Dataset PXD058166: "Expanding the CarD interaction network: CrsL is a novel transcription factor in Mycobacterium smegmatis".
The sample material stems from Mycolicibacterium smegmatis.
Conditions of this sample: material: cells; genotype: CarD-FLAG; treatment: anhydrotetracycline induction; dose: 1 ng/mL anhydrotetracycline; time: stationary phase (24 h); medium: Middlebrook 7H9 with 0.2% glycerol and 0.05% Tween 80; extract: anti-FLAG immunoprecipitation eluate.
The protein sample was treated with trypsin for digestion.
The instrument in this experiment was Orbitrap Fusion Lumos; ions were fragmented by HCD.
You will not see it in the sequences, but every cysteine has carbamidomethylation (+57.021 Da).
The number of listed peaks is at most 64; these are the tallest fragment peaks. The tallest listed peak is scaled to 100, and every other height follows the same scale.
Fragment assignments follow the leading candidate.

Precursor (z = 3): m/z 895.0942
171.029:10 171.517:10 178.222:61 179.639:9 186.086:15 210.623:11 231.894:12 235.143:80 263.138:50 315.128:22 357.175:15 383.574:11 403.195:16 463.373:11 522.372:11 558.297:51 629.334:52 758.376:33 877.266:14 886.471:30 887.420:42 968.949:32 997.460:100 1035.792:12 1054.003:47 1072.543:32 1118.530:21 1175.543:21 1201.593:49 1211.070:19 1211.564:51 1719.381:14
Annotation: AN internal = 186.086; a2 = 235.143; b2 = 263.138; ANE internal = 315.128; NEL internal = 357.175; y5 = 558.297; y6 = 629.334; y7 = 758.376; y8 = 886.471; y15 2+ = 887.420; y16 2+ = 968.949; b9 = 997.460; y18 2+ = 1054.003; y9 = 1072.543; y19 2+ = 1118.530; y20 2+ = 1175.543; y10 = 1201.593; y21 2+ = 1211.070; y21 2+ iso1 = 1211.564
Candidate peptides:
  YVANELGYSEDQIEWKEAPSAQR: 0.99
Formula: C118H175N31O41
Error: +1.7 ppm
Bonds covered: 13 of 22
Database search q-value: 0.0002
Source protein: Glutamate binding protein (MSMEG_2727, A0QVX3)
Taxon: Mycolicibacterium smegmatis
Neutral mass: 2682.261 Da